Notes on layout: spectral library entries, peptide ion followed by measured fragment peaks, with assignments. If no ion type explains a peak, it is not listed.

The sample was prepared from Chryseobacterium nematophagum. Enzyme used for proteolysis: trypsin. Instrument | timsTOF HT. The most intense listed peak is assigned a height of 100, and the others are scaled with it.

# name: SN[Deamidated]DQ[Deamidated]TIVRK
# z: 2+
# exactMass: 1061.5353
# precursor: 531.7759
m/z|Intensität|Zuordnung
299.7041|16|y5-H2O^2
318.0930|30|b3
402.2784|28|y3
421.7479|12|y7-H2O^2
429.1219|12|b4-H2O
515.3662|45|y4
548.1780|15|b5
616.4149|100|y5
745.4571|36|y6
860.4778|89|y7
975.5206|31|y8
END
Confidence in the match: confident

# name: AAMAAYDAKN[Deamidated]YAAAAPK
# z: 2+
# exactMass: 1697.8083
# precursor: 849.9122
m/z|Intensität|Zuordnung
244.1664|1|y2
345.1578|3|b4
388.1994|2|a5
416.1976|2|b5
528.3141|1|y6
579.2631|1|b6
677.8377|2|y13^2
691.3798|1|y7
694.2841|1|b7
765.3295|1|b8
806.4067|3|y8
814.3917|1|y16^2
934.5076|2|y9
1005.5378|2|y10
1008.4459|1|b10
1120.5613|3|y11
1242.5486|1|b12
1283.6306|5|y12
1313.6003|2|b13
1354.6633|3|y13
1425.7007|4|y14
1556.7401|6|y15
1698.8188|100|precursor
END
Confidence in the match: confident